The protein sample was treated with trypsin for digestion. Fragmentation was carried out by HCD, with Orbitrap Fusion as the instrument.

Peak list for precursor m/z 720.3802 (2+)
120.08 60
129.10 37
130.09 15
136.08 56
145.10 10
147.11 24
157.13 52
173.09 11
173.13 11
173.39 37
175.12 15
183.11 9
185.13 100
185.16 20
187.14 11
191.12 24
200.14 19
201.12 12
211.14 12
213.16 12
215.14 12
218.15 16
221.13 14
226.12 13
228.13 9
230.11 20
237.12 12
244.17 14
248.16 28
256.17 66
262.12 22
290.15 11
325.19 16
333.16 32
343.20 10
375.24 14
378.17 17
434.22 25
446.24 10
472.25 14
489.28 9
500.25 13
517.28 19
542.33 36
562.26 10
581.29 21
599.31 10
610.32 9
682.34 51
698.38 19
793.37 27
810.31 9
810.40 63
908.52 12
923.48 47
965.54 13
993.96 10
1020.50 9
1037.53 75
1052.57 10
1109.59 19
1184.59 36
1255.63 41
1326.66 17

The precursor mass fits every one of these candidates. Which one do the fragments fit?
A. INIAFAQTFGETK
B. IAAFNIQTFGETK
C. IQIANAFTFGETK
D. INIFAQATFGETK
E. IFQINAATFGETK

B, IAAFNIQTFGETK.

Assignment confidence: near certain, 99%
Marked peaks:
| m/z | ion |
|---|---|
| 120.08 | imm F |
| 129.10 | y1-H2O+ |
| 130.09 | y1-NH3+ |
| 147.11 | y1+ |
| 157.13 | a2+ |
| 185.13 | b2+ |
| 200.14 | internal NI-CO |
| 228.13 | internal NI |
| 230.11 | internal QT |
| 248.16 | y2+ |
| 256.17 | b3+ |
| 262.12 | internal FN |
| 290.15 | internal AAF |
| 325.19 | internal IQT-H2O |
| 333.16 | y6-NH3++ |
| 343.20 | internal IQT |
| 434.22 | y4+ |
| 446.24 | internal AFNI |
| 489.28 | a5+ |
| 500.25 | b5-NH3+ |
| 517.28 | b5+ |
| 581.29 | y5+ |
| 682.34 | y6+ |
| 793.37 | y7-NH3+ |
| 810.40 | y7+ |
| 923.48 | y8+ |
| 1020.50 | y9-NH3+ |
| 1037.53 | y9+ |
| 1184.59 | y10+ |
| 1255.63 | y11+ |
| 1326.66 | y12+ |